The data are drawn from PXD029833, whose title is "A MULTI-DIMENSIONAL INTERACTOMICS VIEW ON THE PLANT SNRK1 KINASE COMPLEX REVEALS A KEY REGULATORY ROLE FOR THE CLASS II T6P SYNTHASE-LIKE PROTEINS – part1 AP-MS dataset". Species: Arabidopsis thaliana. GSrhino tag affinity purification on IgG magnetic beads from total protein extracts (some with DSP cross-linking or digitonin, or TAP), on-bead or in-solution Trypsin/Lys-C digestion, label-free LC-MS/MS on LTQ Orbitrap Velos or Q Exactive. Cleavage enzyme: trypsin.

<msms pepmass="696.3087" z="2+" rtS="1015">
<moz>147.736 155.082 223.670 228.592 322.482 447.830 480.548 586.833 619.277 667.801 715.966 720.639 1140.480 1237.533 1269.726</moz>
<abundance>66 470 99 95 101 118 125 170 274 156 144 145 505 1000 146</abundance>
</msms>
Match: GPPPGDDHWGSNR
Assignment confidence: moderate
Neutral mass: 1390.603 Da
Identified fragments:
y10: 1140.48
y11: 1237.53
y11²⁺: 619.28
y12²⁺: 667.80
b2: 155.08